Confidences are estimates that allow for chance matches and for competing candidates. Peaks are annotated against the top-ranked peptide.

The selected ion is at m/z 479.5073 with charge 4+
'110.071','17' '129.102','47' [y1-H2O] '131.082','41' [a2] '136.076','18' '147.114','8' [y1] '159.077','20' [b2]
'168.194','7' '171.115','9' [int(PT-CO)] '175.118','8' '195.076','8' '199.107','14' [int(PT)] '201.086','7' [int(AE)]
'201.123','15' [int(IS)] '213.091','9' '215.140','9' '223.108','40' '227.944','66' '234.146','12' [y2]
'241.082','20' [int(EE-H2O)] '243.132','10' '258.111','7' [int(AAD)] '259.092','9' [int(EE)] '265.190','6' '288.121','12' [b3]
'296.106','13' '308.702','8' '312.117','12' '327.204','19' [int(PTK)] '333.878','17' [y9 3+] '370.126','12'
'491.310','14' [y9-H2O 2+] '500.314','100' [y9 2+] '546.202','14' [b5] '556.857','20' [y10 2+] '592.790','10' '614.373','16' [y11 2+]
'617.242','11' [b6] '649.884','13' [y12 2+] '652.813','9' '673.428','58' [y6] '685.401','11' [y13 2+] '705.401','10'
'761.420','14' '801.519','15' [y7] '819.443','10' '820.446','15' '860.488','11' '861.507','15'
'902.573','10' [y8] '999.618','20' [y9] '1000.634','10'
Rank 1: SAEEEAADLPTKPTKISK
How sure: 0.99
Molecular formula: C82H139N21O31; Theoretical neutral mass: 1913.9946 Da; Precursor error: +2.9 ppm; Matched intensity: 62%; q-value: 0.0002; Measured neutral mass: 1914.000 Da; Order taken from the database: S1-A2, P13-I16

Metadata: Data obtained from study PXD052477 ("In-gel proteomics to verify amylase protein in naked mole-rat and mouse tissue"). The study covers Mus musculus and Heterocephalus glaber. The sample: extract: in-gel tryptic digest. Enzyme: trypsin. Fragmentation was carried out by HCD, with Orbitrap Exploris 480 as the instrument.